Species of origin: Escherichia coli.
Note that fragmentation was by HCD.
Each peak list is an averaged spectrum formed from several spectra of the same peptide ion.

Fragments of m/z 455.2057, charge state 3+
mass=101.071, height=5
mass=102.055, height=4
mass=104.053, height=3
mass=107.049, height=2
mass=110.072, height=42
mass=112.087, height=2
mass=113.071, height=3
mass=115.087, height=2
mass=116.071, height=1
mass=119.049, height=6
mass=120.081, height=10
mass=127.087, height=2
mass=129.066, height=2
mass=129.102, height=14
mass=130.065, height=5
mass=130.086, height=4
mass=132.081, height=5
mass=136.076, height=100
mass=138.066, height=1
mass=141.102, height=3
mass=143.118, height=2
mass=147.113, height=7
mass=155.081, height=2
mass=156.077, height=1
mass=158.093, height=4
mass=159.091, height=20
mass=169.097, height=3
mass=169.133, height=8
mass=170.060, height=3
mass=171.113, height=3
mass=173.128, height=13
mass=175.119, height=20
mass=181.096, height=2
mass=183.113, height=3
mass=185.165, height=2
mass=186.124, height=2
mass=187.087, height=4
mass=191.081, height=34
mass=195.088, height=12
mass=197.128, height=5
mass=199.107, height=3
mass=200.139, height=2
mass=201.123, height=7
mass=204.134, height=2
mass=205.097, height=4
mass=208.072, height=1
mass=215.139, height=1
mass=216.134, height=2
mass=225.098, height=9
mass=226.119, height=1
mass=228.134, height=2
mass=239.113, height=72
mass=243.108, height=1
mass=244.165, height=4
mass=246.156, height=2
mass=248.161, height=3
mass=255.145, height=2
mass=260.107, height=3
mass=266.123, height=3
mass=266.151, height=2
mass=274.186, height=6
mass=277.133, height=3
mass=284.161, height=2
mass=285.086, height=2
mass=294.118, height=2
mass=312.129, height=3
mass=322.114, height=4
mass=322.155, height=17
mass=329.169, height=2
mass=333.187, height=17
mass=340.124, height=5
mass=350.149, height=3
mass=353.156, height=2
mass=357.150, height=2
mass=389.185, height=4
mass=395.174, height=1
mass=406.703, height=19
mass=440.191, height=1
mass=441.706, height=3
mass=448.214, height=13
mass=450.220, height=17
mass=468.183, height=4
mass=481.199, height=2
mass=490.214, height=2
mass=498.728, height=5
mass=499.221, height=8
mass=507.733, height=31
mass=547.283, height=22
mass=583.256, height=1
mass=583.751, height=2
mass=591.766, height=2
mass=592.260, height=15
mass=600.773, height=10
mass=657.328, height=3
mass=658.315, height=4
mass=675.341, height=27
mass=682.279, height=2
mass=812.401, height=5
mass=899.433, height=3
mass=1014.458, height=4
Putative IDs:
- YWN[Deamidated]SHQVDSAR (confident)
Modified residues: deamidation on N3
Explained intensity: 59%
Bond coverage: 10 of 10
Source protein: Ancillary SecYEG translocon subunit (yfgM, P76576)
Location: 41-51
Marked peaks: y1 = 175.119; y2 = 246.156; y3 = 333.187; y4 = 448.214; y5 = 547.283; y6 = 675.341; y7 = 812.401; y7 2+ = 406.703; y8 = 899.433; y8 2+ = 450.220; y9 = 1014.458; y9 2+ = 507.733; y10 2+ = 600.773; b2 = 350.149; y1-NH3 = 158.093; y6-H2O = 657.328; y6-NH3 = 658.315; y6-H2O 2+ = 329.169; y8-NH3 2+ = 441.706; y9-H2O 2+ = 498.728; y9-NH3 2+ = 499.221; y10-H2O 2+ = 591.766; y10-NH3 2+ = 592.260; a2 = 322.155; int QV-CO = 200.139; int SH = 225.098; int QV = 228.134; int HQ = 266.123; int N[Deamidated]SH-H2O = 322.114; int N[Deamidated]SH = 340.124; int SHQ = 353.156; int N[Deamidated]SHQ = 468.183; imm(Q) = 101.071; imm(H) = 110.072; imm(R-NH3) = 112.087; imm(Y) = 136.076; imm(W) = 159.091